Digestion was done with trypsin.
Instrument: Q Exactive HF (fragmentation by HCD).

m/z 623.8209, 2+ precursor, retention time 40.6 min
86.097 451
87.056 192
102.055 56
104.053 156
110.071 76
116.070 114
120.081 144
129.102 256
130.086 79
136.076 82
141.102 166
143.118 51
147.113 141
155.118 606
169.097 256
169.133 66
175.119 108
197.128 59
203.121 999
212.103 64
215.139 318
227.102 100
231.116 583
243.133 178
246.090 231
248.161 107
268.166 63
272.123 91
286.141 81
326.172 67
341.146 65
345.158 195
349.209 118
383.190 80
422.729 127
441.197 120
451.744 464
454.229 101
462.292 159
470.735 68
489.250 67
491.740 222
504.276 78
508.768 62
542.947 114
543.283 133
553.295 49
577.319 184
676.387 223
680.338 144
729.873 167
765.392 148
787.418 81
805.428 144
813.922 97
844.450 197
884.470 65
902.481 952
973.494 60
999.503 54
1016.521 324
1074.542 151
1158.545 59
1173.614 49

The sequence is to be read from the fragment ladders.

Charge 2+ and m/z 623.8209 put the neutral mass of the precursor at 1245.627 Da.

The y ions, taken from the C-terminus, build up from water plus a proton (19.018):
y1 147.113: +128.095 = K
y2 248.161: +101.048 = T
y3 349.209: +101.048 = T
y4 462.292: +113.083 = L/I
y5 577.319: +115.027 = D
y6 676.387: +99.068 = V
y7 805.428: +129.041 = E
y8 902.481: +97.053 = P
y9 1016.521: +114.040 = N
Step from the last y ion to MH+: 230.11 = a gap that fits M + V (order open)

b ladder (N-terminus first), start = proton (1.007):
b2 231.116: +230.109 = a gap that fits E + T, or M + V (order open)
b3 345.158: +114.042 = N

These singly charged ions give only part of the sequence: <gap 230.109>NPEVDLTTK. I and L are not distinguished.

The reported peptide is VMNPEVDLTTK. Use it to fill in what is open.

The gap of 230.109 is VM, calculated 230.109.
The whole peptide comes to 1245.627 Da, against 1245.627 measured.

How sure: 99%
Marked peaks: a2 at 203.121; y8 at 902.481; b2 at 231.116; y8++ at 451.744; imm(L/I) at 86.097; y9 at 1016.521; internal LT at 215.139; y1-H2O at 129.102; internal MN at 246.090; y6 at 676.387; b3 at 345.158; imm(N) at 87.056; y5 at 577.319; y4 at 462.292; imm(M) at 104.053; y7 at 805.428; y1 at 147.113; internal PEVD at 441.197; y3 at 349.209; y2 at 248.161; internal PE at 227.102; y7-H2O at 787.418; y1-NH3 at 130.086; internal PEV at 326.172; y8-H2O at 884.470; internal NPE at 341.146; internal NP at 212.103; y9++ at 508.768; internal LT-H2O at 197.128; imm(E) at 102.055; y9-NH3 at 999.503